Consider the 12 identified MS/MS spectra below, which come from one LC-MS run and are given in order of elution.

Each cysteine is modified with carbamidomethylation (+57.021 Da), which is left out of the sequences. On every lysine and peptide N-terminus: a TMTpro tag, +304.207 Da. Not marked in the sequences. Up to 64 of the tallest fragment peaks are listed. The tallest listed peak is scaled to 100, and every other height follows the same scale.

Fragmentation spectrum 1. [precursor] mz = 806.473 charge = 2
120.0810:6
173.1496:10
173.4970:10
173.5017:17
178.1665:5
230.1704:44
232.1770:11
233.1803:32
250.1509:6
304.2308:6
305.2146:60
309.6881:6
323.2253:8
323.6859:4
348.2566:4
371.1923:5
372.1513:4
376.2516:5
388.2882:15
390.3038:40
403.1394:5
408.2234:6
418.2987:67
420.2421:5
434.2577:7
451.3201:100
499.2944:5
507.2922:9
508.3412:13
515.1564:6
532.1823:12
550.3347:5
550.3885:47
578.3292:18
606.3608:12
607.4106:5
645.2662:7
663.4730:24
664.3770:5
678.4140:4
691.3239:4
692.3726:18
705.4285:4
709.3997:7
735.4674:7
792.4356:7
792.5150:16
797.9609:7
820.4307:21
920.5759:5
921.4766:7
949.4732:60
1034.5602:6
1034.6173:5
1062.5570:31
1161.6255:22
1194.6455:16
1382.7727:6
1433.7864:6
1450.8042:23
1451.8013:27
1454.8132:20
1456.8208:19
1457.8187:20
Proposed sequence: ICNQEIVK
Estimated probability: 99%
Fragment assignments: intact tag at 305.2146, internal QEI at 371.1923, internal NQE at 372.1513, a1 at 390.3038, internal CNQ at 403.1394, b1 at 418.2987, y1 at 451.3201, internal CNQE at 532.1823, a2 at 550.3347, y2 at 550.3885, b2 at 578.3292, y3 at 663.4730, a3 at 664.3770, b3 at 692.3726, a4 at 792.4356, y4 at 792.5150, parent-NH3(2+) at 797.9609, b4 at 820.4307, y5 at 920.5759, a5 at 921.4766, b5 at 949.4732, a6 at 1034.5602, y6 at 1034.6173, b6 at 1062.5570, b7 at 1161.6255, y7 at 1194.6455

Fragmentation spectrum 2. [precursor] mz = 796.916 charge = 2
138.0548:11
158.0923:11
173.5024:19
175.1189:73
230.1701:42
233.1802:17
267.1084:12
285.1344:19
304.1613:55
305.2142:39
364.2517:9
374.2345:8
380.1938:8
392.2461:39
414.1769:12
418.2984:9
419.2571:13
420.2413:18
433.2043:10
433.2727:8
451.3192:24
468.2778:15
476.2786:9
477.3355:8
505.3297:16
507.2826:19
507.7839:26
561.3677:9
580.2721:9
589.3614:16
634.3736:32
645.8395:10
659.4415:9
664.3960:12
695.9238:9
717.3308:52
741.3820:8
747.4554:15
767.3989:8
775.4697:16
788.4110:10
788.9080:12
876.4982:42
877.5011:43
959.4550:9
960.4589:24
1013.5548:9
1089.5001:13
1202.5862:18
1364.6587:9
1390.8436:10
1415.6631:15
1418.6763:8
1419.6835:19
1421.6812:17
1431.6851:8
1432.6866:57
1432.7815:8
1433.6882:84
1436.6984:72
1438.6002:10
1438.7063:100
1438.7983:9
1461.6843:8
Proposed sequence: SIELEHFEER
Estimated probability: 99%
Fragment assignments: y1-NH3 at 158.0923, y1 at 175.1189, y2 at 304.1613, intact tag at 305.2142, a1 at 364.2517, internal LEH at 380.1938, b1 at 392.2461, internal EHF at 414.1769, y3 at 433.2043, a2 at 477.3355, b2 at 505.3297, b6(2+) at 507.2826, y4 at 580.2721, b3 at 634.3736, y5 at 717.3308, b4 at 747.4554, b5 at 876.4982, b5+i at 877.5011, y7 at 959.4550, b6 at 1013.5548

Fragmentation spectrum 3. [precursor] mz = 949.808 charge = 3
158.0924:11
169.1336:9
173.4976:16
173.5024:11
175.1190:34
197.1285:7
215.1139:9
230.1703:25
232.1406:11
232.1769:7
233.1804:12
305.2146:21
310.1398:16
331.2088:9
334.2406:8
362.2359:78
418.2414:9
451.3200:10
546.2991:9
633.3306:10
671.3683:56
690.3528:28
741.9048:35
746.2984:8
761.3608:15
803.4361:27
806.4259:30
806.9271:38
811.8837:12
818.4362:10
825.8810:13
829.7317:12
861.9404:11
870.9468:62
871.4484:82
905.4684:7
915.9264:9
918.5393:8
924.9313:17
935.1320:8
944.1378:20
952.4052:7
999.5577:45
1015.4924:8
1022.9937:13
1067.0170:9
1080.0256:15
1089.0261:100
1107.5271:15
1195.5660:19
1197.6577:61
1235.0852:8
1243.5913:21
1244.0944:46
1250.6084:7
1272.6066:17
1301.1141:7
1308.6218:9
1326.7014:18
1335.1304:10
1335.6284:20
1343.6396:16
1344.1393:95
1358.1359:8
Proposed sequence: GPPDFSSDEEREPTPVLGSGASVGR
Estimated probability: 99%
Fragment assignments: y1-NH3 at 158.0924, internal PV-CO at 169.1336, y1 at 175.1190, internal PV at 197.1285, y2-NH3 at 215.1139, y2 at 232.1406, intact tag at 305.2146, internal PPD at 310.1398, y3 at 331.2088, a1 at 334.2406, b1 at 362.2359, y4 at 418.2414, y6 at 546.2991, y7 at 633.3306, b4 at 671.3683, y8 at 690.3528, y15(2+) at 741.9048, b11(2+) at 761.3608, y9 at 803.4361, y16(2+) at 806.4259, y16(2+)+i at 806.9271, b5 at 818.4362, b12(2+) at 825.8810, y17-H2O(2+) at 861.9404, y17(2+) at 870.9468, y17(2+)+i at 871.4484, b6 at 905.4684, b14-H2O(2+) at 915.9264, b14(2+) at 924.9313, parent-NH3(3+) at 944.1378, y11 at 999.5577, y20(2+) at 1015.4924, b16(2+) at 1022.9937, y21-H2O(2+) at 1080.0256, y21(2+) at 1089.0261, b8 at 1107.5271, y13 at 1197.6577, y24-NH3(2+) at 1235.0852, y24(2+) at 1243.5913, y24(2+)+i at 1244.0944, y14 at 1326.7014

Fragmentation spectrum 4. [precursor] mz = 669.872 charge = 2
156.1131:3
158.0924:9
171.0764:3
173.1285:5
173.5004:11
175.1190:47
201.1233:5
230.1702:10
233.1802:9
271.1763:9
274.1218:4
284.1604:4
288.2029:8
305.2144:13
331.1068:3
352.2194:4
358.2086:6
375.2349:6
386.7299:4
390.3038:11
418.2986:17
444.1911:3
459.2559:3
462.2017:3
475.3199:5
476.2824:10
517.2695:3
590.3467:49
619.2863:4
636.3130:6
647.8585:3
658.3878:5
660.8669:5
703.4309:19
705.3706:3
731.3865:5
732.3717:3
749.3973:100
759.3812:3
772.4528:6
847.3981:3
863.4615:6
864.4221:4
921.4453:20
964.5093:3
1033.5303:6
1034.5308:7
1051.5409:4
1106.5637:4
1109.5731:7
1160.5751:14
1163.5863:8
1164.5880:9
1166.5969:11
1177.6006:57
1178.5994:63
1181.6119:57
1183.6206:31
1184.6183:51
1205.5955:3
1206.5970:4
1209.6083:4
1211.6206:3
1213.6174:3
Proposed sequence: LGDICTSLR
Estimated probability: 99%
Fragment assignments: y1-NH3 at 158.0924, internal SL-CO at 173.1285, y1 at 175.1190, internal SL at 201.1233, y2-NH3 at 271.1763, internal IC at 274.1218, y2 at 288.2029, intact tag at 305.2144, y3-NH3 at 358.2086, y3 at 375.2349, a1 at 390.3038, b1 at 418.2986, y4-NH3 at 459.2559, internal ICTS at 462.2017, b2 at 475.3199, y4 at 476.2824, b3 at 590.3467, y5-NH3 at 619.2863, y5 at 636.3130, parent-H2O(2+) at 660.8669, b4 at 703.4309, y6-H2O at 731.3865, y6-NH3 at 732.3717, y6 at 749.3973, y7-NH3 at 847.3981, b5 at 863.4615, y7 at 864.4221, y8 at 921.4453, b6 at 964.5093, b7-H2O at 1033.5303, b7-H2O+i at 1034.5308, b7 at 1051.5409

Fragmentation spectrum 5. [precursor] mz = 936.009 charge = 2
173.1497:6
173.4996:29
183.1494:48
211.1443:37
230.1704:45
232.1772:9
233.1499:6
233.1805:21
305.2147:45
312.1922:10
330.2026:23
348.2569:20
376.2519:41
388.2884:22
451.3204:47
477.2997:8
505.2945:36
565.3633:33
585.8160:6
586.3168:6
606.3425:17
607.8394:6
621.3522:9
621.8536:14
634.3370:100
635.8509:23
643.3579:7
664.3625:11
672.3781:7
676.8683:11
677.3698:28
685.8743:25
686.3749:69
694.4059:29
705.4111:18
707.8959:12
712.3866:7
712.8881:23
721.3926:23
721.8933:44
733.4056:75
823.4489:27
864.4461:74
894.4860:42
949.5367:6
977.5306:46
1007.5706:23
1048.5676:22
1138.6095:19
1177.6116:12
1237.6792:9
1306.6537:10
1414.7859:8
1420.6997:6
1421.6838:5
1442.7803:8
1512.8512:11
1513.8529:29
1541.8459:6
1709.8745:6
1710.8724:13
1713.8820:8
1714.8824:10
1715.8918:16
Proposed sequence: AEEVMLAEENK
Estimated probability: 99%
Fragment assignments: intact tag at 305.2147, a1 at 348.2569, b1 at 376.2519, y1 at 451.3204, a2 at 477.2997, b2 at 505.2945, y2 at 565.3633, a3 at 606.3425, b3 at 634.3370, y3 at 694.4059, a4 at 705.4111, b4 at 733.4056, y4 at 823.4489, b5 at 864.4461, y5 at 894.4860, a6 at 949.5367, b6 at 977.5306, y6 at 1007.5706, b7 at 1048.5676, y7 at 1138.6095, b8 at 1177.6116, y8 at 1237.6792, b9 at 1306.6537, b10 at 1420.6997

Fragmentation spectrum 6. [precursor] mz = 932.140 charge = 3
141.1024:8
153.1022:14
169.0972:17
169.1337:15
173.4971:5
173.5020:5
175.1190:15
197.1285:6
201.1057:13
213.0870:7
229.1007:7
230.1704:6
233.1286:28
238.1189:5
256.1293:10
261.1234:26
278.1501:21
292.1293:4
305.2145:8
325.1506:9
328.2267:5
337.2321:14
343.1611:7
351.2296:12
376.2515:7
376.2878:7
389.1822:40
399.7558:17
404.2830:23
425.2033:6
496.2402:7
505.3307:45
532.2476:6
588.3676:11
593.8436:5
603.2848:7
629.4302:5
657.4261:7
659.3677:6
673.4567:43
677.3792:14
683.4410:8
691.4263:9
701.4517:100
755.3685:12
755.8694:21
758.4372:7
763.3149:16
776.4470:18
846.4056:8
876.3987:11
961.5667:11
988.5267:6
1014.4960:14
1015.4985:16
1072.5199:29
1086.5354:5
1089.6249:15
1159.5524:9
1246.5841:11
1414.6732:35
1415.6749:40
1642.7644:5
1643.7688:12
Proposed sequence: AAETVPDLPSPPTEAPAPASNTSNR
Estimated probability: 90%
Fragment assignments: y1 at 175.1190, intact tag at 305.2145, b1 at 376.2515, b4-H2O at 659.3677, b4 at 677.3792, y15(2+) at 755.3685, y15(2+)+i at 755.8694, b5-H2O at 758.4372, b5 at 776.4470, y8 at 846.4056, b7 at 988.5267, y10 at 1014.4960, y10+i at 1015.4985

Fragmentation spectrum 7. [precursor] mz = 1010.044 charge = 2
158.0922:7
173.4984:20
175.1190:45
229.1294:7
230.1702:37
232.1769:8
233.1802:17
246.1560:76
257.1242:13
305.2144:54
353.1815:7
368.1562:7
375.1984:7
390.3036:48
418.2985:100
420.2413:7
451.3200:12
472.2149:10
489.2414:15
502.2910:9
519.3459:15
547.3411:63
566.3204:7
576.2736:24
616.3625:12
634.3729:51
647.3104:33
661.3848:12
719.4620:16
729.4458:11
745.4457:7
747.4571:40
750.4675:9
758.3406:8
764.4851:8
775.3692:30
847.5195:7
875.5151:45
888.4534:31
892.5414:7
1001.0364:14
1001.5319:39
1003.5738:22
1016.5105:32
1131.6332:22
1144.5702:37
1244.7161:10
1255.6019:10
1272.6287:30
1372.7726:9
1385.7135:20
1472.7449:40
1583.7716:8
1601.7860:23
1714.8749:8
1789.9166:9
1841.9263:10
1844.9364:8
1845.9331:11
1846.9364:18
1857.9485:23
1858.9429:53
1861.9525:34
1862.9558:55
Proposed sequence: LESLQQQLQASNEAR
Estimated probability: 99%
Fragment assignments: y1-NH3 at 158.0922, y1 at 175.1190, y2-NH3 at 229.1294, y2 at 246.1560, internal QQ at 257.1242, intact tag at 305.2144, y3 at 375.1984, a1 at 390.3036, b1 at 418.2985, y4-NH3 at 472.2149, y4 at 489.2414, a2 at 519.3459, b2 at 547.3411, y5 at 576.2736, b3-H2O at 616.3625, b3 at 634.3729, y6 at 647.3104, a4 at 719.4620, b4-H2O at 729.4458, b4 at 747.4571, y7-NH3 at 758.3406, y7 at 775.3692, a5 at 847.5195, b5 at 875.5151, y8 at 888.4534, parent-H2O(2+) at 1001.0364, parent-NH3(2+) at 1001.5319, b6 at 1003.5738, y9 at 1016.5105, b7 at 1131.6332, y10 at 1144.5702, b8 at 1244.7161, y11-NH3 at 1255.6019, y11 at 1272.6287, b9 at 1372.7726, y12 at 1385.7135, y13 at 1472.7449, y14-H2O at 1583.7716, y14 at 1601.7860

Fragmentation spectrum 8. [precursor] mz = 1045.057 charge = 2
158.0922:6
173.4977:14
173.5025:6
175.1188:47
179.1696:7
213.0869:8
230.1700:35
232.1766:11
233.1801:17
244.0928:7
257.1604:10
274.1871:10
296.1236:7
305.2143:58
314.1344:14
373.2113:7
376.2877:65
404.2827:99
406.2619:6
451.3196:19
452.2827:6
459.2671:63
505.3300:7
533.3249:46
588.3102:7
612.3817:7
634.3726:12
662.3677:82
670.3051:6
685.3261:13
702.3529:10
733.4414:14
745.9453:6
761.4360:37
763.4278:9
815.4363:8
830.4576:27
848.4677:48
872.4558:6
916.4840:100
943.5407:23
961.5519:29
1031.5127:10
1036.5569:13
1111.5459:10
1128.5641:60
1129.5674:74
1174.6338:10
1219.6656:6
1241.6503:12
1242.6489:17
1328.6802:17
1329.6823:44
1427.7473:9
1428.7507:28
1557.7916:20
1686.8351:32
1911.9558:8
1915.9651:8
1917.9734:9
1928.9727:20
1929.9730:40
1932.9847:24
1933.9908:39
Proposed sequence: VEEVSLPDTINEGQVR
Estimated probability: 99%
Fragment assignments: y1-NH3 at 158.0922, y1 at 175.1188, internal PD at 213.0869, internal NE at 244.0928, y2-NH3 at 257.1604, y2 at 274.1871, internal PDT-H2O at 296.1236, intact tag at 305.2143, internal PDT at 314.1344, a1 at 376.2877, b1 at 404.2827, y4 at 459.2671, a2 at 505.3300, b2 at 533.3249, y5 at 588.3102, a3 at 634.3726, b3 at 662.3677, internal PDTINE at 670.3051, y6-NH3 at 685.3261, y6 at 702.3529, a4 at 733.4414, b4 at 761.4360, y7 at 815.4363, b5-H2O at 830.4576, b5 at 848.4677, y8 at 916.4840, b6-H2O at 943.5407, b6 at 961.5519, y9 at 1031.5127, y10-NH3 at 1111.5459, y10 at 1128.5641, y10+i at 1129.5674, y11 at 1241.6503, y11+i at 1242.6489, y12 at 1328.6802, y13 at 1427.7473

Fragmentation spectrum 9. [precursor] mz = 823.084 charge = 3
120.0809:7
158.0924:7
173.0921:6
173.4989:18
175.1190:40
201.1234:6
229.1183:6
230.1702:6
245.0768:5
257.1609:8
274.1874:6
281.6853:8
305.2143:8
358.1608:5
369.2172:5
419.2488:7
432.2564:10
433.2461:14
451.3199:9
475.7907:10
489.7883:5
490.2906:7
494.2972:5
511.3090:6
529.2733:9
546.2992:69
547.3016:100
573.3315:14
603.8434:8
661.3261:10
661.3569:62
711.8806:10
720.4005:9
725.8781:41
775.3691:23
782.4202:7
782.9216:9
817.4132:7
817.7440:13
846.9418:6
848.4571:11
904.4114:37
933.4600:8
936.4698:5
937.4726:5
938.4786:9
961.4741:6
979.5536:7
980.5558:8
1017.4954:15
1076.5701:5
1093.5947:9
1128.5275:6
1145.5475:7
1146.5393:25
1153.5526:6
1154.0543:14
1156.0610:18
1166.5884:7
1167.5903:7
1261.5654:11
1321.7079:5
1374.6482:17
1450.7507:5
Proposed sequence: REFQLDLDEIENDNGTVR
Estimated probability: 99%
Fragment assignments: immonium F at 120.0809, y1-NH3 at 158.0924, y1 at 175.1190, internal TV at 201.1234, internal LD at 229.1183, internal DE at 245.0768, y2-NH3 at 257.1609, y2 at 274.1874, intact tag at 305.2143, internal LDE at 358.1608, b3(2+) at 369.2172, y4 at 432.2564, b4(2+) at 433.2461, b5(2+) at 489.7883, y5-NH3 at 529.2733, y5 at 546.2992, b6(2+) at 547.3016, b2-NH3 at 573.3315, b7(2+) at 603.8434, y6 at 661.3261, b8(2+) at 661.3569, b3-NH3 at 720.4005, b9(2+) at 725.8781, y7 at 775.3691, b10(2+) at 782.4202, b10(2+)+i at 782.9216, parent-NH3(3+) at 817.4132, parent-NH3(3+)+i at 817.7440, b11(2+) at 846.9418, b4-NH3 at 848.4571, y8 at 904.4114, b13(2+) at 961.4741, y9 at 1017.4954, b6-NH3 at 1076.5701, b6 at 1093.5947, y10-H2O at 1128.5275, y10 at 1146.5393, y11 at 1261.5654, b8 at 1321.7079, y12 at 1374.6482, b9 at 1450.7507

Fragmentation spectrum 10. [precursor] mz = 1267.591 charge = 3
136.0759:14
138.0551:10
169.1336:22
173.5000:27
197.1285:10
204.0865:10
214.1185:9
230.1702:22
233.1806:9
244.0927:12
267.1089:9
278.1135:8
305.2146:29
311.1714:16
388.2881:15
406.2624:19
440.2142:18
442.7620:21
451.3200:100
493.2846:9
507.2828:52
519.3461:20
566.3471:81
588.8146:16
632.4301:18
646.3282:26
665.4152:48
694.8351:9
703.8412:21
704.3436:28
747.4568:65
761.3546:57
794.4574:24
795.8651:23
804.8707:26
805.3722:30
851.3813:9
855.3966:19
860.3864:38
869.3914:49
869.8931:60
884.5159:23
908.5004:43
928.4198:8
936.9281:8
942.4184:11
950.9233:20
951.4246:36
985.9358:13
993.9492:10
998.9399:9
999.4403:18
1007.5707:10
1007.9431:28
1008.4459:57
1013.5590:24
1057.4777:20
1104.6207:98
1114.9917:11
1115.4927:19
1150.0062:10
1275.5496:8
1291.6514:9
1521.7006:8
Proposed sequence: TLLDHEYDDDSEYNVDSYSMPVNEVDK
Estimated probability: 99%
Fragment assignments: immonium Y at 136.0759, internal PV-CO at 169.1336, internal PV at 197.1285, internal NV at 214.1185, internal NE at 244.0927, internal HE at 267.1089, internal YN at 278.1135, intact tag at 305.2146, internal PVN at 311.1714, b1 at 406.2624, internal PVNE at 440.2142, b5(2+) at 442.7620, y1 at 451.3200, b6(2+) at 507.2828, b2 at 519.3461, y2 at 566.3471, b7(2+) at 588.8146, b3 at 632.4301, b8(2+) at 646.3282, y3 at 665.4152, b9-H2O(2+) at 694.8351, b9(2+) at 703.8412, b9(2+)+i at 704.3436, b4 at 747.4568, b10(2+) at 761.3546, y4 at 794.4574, b11-H2O(2+) at 795.8651, b11(2+) at 804.8707, b11(2+)+i at 805.3722, b12-H2O(2+) at 860.3864, b12(2+) at 869.3914, b12(2+)+i at 869.8931, b5 at 884.5159, y5 at 908.5004, b13(2+) at 950.9233, b13(2+)+i at 951.4246, b14-H2O(2+) at 998.9399, b14-NH3(2+) at 999.4403, y6 at 1007.5707, b14(2+) at 1007.9431, b14(2+)+i at 1008.4459, b6 at 1013.5590, b15(2+) at 1057.4777, y7 at 1104.6207, b16(2+) at 1114.9917, b16(2+)+i at 1115.4927, b17-NH3(2+) at 1150.0062, b8 at 1291.6514, b10 at 1521.7006

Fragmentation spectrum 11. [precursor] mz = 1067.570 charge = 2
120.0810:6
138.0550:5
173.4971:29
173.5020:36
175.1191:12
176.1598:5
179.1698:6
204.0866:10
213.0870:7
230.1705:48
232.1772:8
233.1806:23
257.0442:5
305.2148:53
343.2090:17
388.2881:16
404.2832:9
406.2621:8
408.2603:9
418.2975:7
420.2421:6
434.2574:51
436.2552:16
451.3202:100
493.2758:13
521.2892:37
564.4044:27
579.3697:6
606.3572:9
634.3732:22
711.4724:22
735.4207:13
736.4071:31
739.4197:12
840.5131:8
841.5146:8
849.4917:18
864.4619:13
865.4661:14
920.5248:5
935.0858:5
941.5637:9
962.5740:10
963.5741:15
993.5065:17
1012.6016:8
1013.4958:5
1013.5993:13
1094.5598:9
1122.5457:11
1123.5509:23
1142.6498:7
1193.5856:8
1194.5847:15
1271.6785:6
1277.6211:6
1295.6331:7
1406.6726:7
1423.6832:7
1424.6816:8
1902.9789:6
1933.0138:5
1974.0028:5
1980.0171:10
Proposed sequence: ESLTEEEATEFLK
Estimated probability: 99%
Fragment assignments: immonium F at 120.0810, intact tag at 305.2148, a1 at 406.2621, b1 at 434.2574, y1 at 451.3202, b2 at 521.2892, y2 at 564.4044, b3 at 634.3732, y3 at 711.4724, b4 at 735.4207, y4 at 840.5131, y4+i at 841.5146, b5 at 864.4619, b5+i at 865.4661, y5 at 941.5637, b6 at 993.5065, y6 at 1012.6016, a7 at 1094.5598, b7 at 1122.5457, b8 at 1193.5856, b10 at 1423.6832, b10+i at 1424.6816

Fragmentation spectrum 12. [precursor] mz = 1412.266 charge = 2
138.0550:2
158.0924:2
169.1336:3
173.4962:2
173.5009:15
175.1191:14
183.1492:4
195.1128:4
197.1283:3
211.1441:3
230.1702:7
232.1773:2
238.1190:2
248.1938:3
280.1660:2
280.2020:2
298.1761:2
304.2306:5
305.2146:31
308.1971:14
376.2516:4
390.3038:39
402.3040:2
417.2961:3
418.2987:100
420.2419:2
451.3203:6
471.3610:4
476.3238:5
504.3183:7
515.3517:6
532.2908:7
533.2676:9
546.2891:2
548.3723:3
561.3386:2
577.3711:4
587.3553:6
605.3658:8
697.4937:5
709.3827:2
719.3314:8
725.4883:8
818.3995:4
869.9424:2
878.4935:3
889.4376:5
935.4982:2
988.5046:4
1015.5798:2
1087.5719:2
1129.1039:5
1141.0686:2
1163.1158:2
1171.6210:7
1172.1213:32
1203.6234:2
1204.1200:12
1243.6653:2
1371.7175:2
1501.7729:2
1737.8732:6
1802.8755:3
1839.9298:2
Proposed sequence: LPPLPVTPGM(ox)EGAGVVVAVGEGVSDR
Estimated probability: 90%
Fragment assignments: y1-NH3 at 158.0924, internal PV-CO at 169.1336, y1 at 175.1191, internal PL-CO at 183.1492, internal PP at 195.1128, internal PV at 197.1283, internal PL at 211.1441, internal PVT-H2O at 280.1660, internal PVT at 298.1761, intact tag at 305.2146, internal PPL at 308.1971, a1 at 390.3038, b1 at 418.2987, internal PPLPV at 504.3183, b2 at 515.3517, y5 at 533.2676, internal PPLPVT at 605.3658, a4 at 697.4937, y7 at 719.3314, b4 at 725.4883, y8 at 818.3995, y9 at 889.4376, y10 at 988.5046, y11 at 1087.5719, y25-CH4SO(2+) at 1171.6210, y25(2+) at 1203.6234, y13 at 1243.6653, y15 at 1371.7175, y19-CH4SO at 1737.8732

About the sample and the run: Species: Rattus norvegicus. Experimental condition: material: whole brain. Protease: trypsin. Acquisition details: instrument Orbitrap Fusion, fragmentation HCD.